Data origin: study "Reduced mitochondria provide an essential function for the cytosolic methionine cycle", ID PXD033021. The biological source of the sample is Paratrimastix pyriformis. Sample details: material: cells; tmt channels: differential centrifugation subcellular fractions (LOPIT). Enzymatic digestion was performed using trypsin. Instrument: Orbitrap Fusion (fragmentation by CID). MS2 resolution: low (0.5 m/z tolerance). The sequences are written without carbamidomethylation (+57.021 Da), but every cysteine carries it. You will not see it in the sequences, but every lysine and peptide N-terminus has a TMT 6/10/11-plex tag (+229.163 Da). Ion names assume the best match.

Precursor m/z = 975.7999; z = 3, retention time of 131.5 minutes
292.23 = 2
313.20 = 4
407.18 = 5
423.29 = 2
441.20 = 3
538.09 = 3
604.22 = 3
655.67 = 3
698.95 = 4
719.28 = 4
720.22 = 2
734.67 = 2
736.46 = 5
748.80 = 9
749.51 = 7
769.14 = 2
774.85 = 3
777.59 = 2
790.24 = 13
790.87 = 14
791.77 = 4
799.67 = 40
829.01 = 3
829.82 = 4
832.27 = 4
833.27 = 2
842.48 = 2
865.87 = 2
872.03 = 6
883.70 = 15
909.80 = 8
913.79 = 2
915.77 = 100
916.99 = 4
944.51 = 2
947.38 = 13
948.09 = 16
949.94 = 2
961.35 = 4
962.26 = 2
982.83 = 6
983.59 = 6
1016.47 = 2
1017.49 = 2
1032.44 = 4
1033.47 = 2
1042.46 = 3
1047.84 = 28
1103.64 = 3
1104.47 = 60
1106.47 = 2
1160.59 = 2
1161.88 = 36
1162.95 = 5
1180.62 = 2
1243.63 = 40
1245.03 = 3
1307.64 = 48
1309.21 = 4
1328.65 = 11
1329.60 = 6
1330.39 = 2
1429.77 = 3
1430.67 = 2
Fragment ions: 313.20 (y(2)), 423.29 (y(3)-H2O), 441.20 (y(3)), 604.22 (y(4)), 719.28 (y(5)), 720.22 (y(5)+i), 748.80 (b(11)^2), 790.87 (b(12)-H2O^2 or b(12)-NH3^2), 799.67 (b(12)^2), 832.27 (y(6)), 833.27 (y(6)+i), 842.48 (b(5)), 883.70 (b(14)^2), 947.38 (b(15)^2), 961.35 (y(7)), 962.26 (y(7)+i), 1032.44 (y(8)), 1033.47 (y(8)+i), 1047.84 (b(17)^2), 1104.47 (b(18)^2), 1160.59 (y(9)), 1161.88 (b(19)^2), 1307.64 (b(21)^2), 1328.65 (y(11)), 1329.60 (y(11)+i), 1429.77 (y(12)), 1430.67 (y(12)+i)
Best hit: LQELEAEHGPYTPAQAEIDYQMY
Certainty: firm
PTMs: only the fixed ones
Mass error: +1.3 ppm
Intensity explained: 54%
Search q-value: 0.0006
Protein match: Trehalase (PAPYR_6111, A0ABQ8UFV5)
Residues: 966-988
Organism: Paratrimastix pyriformis
Cleavage: one end was not made by the enzyme
Order taken from the database: L1-E5, A6-Y11, P13-A14, M22-Y23